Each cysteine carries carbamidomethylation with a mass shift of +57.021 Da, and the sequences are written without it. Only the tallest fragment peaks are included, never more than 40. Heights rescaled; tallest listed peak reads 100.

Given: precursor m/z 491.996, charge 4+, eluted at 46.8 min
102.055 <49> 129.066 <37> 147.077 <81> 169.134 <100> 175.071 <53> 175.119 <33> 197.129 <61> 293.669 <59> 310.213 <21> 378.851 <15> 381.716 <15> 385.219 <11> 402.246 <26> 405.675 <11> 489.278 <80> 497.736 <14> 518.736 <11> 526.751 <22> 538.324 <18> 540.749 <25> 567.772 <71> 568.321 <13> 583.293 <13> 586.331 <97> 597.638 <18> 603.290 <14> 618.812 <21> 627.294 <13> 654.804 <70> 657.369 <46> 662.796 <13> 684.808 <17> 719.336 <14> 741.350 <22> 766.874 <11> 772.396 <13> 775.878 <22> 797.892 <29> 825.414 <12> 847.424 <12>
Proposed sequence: SSPVIIDASTAIDAPSNLR with a calcium ion in place of two protons (+37.947 Da) (unlocalised)
Probability correct: 90%
From protein: Fibronectin (Fn1, P11276)
Protein's organism: Mus musculus
Annotated peaks: 147.077: a2; 169.134: internal-PV-CO; 175.071: b2; 175.119: y1; 197.129: internal-PV; 293.669: y5²⁺; 310.213: internal-PVI; 385.219: y3-NH3; 402.246: y3; 405.675: y7²⁺; 489.278: y4; 497.736: y9²⁺; 538.324: internal-PVIID; 568.321: y5-H2O; 586.331: y5; 627.294: y12²⁺; 657.369: y6; 684.808: y13²⁺; 741.350: y14²⁺; 797.892: y15²⁺; 847.424: y16²⁺

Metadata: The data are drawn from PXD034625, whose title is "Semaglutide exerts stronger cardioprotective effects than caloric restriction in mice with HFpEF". Taxonomy: Mus musculus. Recorded for this sample: material: blood plasma. The protease here was trypsin. Precursors were fragmented using HCD.